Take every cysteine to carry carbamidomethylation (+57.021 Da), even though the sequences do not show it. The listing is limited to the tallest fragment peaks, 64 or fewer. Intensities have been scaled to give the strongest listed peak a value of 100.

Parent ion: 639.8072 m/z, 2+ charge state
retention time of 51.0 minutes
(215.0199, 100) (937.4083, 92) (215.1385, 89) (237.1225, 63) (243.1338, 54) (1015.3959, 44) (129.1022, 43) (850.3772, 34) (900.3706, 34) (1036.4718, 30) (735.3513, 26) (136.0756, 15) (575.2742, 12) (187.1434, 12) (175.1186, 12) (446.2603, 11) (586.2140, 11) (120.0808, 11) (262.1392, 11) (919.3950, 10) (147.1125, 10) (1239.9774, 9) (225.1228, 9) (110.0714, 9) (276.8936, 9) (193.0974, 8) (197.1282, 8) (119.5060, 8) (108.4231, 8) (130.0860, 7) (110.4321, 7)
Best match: ELVSN(+0.98)SSDAIDK
Match probability: 0.70
Other candidates: ELVSN(+0.98)SSDALDK (confidence 0.25)
The I/L forms fit the peaks equally well.
Fragment matches (first sequence):
(215.0199, 100)[unassigned] (937.4083, 92)[y9] (215.1385, 89)[a2] (237.1225, 63)[unassigned] (243.1338, 54)[b2] (1015.3959, 44)[unassigned] (129.1022, 43)[y1-H2O] (850.3772, 34)[y8] (900.3706, 34)[unassigned] (1036.4718, 30)[y10] (735.3513, 26)[y7] (136.0756, 15)[unassigned] (575.2742, 12)[unassigned] (187.1434, 12)[unassigned] (175.1186, 12)[unassigned] (446.2603, 11)[y4] (586.2140, 11)[unassigned] (120.0808, 11)[unassigned] (262.1392, 11)[y2] (919.3950, 10)[y9-H2O] (147.1125, 10)[y1] (1239.9774, 9)[unassigned] (225.1228, 9)[b2-H2O] (110.0714, 9)[unassigned] (276.8936, 9)[unassigned] (193.0974, 8)[unassigned] (197.1282, 8)[unassigned] (119.5060, 8)[unassigned] (108.4231, 8)[unassigned] (130.0860, 7)[y1-NH3] (110.4321, 7)[unassigned]

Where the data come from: Recorded for this sample: organism: microbial mat metagenome (Epsilon- and Gammaproteobacteria); material: filamentous microbial biofilm; setting: shallow-water marine gas vent, about 3 m depth; extract: total protein, Laemmli buffer and urea, in-gel trypsin digest; method: label-free nanoLC-MS/MS, C18, Q Exactive HF, data-dependent acquisition. Enzyme used for proteolysis: trypsin.